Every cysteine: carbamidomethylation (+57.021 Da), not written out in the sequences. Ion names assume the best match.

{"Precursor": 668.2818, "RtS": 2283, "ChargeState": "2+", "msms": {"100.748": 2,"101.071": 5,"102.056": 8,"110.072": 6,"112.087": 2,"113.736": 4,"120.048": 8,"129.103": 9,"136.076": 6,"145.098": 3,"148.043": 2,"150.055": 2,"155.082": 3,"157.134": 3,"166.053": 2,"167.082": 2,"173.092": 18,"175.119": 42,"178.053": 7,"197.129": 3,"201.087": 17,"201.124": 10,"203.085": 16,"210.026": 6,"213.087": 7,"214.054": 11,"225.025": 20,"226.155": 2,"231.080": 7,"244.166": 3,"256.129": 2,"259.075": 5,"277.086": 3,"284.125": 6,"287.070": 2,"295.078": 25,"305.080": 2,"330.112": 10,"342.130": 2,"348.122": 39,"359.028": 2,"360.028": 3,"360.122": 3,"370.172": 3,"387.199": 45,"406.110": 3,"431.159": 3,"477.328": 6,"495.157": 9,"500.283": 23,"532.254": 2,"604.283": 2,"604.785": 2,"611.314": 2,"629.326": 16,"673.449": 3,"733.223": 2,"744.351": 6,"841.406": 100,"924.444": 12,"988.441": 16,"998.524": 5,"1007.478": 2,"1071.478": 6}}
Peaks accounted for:
102.056	imm. E
112.087	imm. R-NH3
173.092	a2
175.119	y1
201.087	b2
213.087	internal-PD
259.075	internal-EM(ox)-H2O
277.086	internal-EM(ox)
284.125	b3-CH4SO
295.078	internal-M(ox)M(ox)
330.112	b3-H2O
342.130	internal-PDE
348.122	b3
360.122	internal-M(ox)PD
370.172	y3-NH3
387.199	y3
431.159	b4-CH4SO
495.157	b4
500.283	y4
611.314	y5-H2O
629.326	y5
744.351	y6
841.406	y7
924.444	y8-CH4SO
988.441	y8
1071.478	y9-CH4SO
Candidates:
#1 AEM(ox)M(ox)PDELPDR - 99%
Chemical formula: C53H86N14O22S2
Precursor mass error: +0.6 ppm
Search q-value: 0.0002
Order not shown by the fragments: A1-E2, P9-D10

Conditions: Enzyme used for proteolysis: trypsin. Data were collected on Q Exactive.